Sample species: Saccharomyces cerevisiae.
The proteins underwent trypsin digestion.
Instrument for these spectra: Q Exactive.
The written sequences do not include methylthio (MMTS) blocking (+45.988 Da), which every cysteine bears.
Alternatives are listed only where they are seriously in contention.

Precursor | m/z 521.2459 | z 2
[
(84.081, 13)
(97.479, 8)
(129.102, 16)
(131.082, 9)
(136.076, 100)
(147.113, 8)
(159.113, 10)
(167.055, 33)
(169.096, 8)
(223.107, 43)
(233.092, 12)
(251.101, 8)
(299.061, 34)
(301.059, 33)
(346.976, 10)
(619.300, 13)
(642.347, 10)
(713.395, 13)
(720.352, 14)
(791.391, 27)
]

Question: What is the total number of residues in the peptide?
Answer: Number of residues: 9.

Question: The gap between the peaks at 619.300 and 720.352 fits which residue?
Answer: Spacing 101.052 -> threonine (T), residue mass 101.048.

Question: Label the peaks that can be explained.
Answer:
Imm-Y	136.076
a2	223.107
y7	791.391
y1-18	129.102
y6	720.352
Imm-K-17	84.081
y5	619.300
b2-18	233.092
b2	251.101
y1	147.113

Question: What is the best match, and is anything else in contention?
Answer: YSATSEQQK (prob. 99%)

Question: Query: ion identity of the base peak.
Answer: Ion: Imm-Y. m/z: 136.076. Corresponds to the immonium ion of tyrosine.